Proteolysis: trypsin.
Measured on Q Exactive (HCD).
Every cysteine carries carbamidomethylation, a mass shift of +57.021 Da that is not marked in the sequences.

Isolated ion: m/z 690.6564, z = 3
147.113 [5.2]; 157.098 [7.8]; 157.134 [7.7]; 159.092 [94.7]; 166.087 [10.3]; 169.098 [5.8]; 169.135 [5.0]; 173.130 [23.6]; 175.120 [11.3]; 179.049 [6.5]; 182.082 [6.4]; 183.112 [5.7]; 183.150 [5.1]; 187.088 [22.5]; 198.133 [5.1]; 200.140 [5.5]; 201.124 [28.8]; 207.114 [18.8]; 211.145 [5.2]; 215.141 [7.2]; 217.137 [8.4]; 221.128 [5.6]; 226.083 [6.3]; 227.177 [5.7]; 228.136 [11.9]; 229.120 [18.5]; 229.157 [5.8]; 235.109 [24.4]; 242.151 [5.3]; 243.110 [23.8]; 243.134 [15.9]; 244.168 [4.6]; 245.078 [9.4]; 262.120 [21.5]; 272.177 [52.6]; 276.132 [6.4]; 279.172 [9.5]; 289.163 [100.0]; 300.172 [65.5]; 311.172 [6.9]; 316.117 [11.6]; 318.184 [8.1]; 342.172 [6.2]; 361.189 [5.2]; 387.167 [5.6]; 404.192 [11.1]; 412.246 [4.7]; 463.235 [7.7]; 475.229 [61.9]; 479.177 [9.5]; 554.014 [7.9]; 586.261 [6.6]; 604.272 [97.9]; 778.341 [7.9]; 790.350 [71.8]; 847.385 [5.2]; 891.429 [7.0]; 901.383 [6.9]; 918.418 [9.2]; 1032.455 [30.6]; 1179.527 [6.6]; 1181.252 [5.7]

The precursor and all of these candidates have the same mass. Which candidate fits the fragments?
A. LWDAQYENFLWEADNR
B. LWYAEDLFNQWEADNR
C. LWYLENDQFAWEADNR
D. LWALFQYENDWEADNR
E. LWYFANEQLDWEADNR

LWYAEDLFNQWEADNR, labeled B.

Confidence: near certain, 99%
Assigned peaks: 289.163 y2, 604.272 y5, 159.092 imm. W, 790.350 y6, 300.172 b2, 475.229 y4, 272.177 a2, 1032.455 y8, 201.124 int DL-CO, 235.109 int YA, 243.110 int NQ, 262.120 int FN, 207.114 int YA-CO, 229.120 int DL, 316.117 int AED, 175.120 y1, 404.192 y3, 479.177 int YAED, 245.078 int ED, 918.418 y7, 778.341 b6, 463.235 b3, 891.429 b7, 901.383 y7-NH3, 1179.527 y9, 586.261 y5-H2O, 387.167 y3-NH3